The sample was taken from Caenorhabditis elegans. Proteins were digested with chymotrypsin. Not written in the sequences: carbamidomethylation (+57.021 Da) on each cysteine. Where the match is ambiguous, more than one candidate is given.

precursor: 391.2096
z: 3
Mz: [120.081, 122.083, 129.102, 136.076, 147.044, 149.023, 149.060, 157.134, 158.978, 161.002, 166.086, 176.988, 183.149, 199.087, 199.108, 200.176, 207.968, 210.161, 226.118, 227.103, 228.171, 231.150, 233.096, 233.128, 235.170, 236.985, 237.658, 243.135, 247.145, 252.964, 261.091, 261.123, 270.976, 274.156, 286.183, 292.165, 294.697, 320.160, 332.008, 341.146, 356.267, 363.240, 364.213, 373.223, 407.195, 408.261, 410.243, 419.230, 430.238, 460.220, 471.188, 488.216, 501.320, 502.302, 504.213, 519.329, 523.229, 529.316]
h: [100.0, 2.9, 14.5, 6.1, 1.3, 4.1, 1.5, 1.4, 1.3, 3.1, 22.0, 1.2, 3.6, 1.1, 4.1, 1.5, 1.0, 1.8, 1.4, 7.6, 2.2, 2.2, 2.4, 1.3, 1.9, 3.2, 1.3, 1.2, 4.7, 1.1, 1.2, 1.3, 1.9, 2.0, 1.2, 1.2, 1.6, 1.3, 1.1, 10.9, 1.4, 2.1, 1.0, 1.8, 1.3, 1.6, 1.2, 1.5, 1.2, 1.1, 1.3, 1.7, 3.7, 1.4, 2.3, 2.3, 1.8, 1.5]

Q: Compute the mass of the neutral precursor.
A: 1170.607 Da, found by subtracting 1.00728 from the m/z and multiplying the difference by 3.

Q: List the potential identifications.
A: KVKYPENFF [near certain, 99%]

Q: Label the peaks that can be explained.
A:
120.081 → imm. F
136.076 → imm. Y
166.086 → y1
199.108 → internal PE-CO
200.176 → a2
210.161 → b2-H2O
227.103 → internal PE
228.171 → b2
233.128 → internal YP-CO
261.123 → internal YP
292.165 → internal KY
341.146 → internal PEN
356.267 → b3
364.213 → b6-H2O^2+
430.238 → b7^2+
488.216 → internal PENF
501.320 → b4-H2O
502.302 → b4-NH3
504.213 → internal YPEN
519.329 → b4

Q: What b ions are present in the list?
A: b2, b3, b4 and b7.

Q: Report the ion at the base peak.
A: Peak m/z 120.081 -> imm. F: the immonium ion of phenylalanine.